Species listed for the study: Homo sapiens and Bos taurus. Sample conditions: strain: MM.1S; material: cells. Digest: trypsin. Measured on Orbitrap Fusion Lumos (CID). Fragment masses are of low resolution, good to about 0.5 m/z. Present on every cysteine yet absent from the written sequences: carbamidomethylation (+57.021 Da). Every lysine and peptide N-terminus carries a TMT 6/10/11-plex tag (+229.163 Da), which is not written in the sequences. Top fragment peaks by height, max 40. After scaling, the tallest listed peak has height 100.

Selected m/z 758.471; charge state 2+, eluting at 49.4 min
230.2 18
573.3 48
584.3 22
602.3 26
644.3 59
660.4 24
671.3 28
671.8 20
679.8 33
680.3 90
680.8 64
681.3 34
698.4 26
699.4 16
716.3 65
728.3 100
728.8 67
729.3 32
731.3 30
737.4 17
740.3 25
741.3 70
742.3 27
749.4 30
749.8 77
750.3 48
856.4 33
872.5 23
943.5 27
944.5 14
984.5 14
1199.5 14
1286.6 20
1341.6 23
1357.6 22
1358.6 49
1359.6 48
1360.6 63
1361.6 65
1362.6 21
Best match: SQQALVQKR
Estimated confidence: high, 99%
Mods: only the fixed ones
Chemical formula: C60[13C]8H120N18[15N]2O18
Calculated mass: 1514.9299 Da
Backbone bonds with an ion: 6 of 8
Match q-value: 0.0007
Order taken from the database: L5-V6
Fragment assignments:
230.2 18 n/a
573.3 48 b3
584.3 22 n/a
602.3 26 n/a
644.3 59 b4
660.4 24 y3
671.3 28 b8++
671.8 20 n/a
679.8 33 n/a
680.3 90 n/a
680.8 64 n/a
681.3 34 n/a
698.4 26 n/a
699.4 16 n/a
716.3 65 n/a
728.3 100 n/a
728.8 67 n/a
729.3 32 n/a
731.3 30 n/a
737.4 17 n/a
740.3 25 b5-NH3
741.3 70 n/a
742.3 27 n/a
749.4 30 n/a
749.8 77 precursor-H2O++
750.3 48 precursor-NH3++
856.4 33 b6
872.5 23 y5
943.5 27 y6
944.5 14 y6 isotope
984.5 14 b7
1199.5 14 y8
1286.6 20 n/a
1341.6 23 b8
1357.6 22 n/a
1358.6 49 n/a
1359.6 48 n/a
1360.6 63 n/a
1361.6 65 n/a
1362.6 21 n/a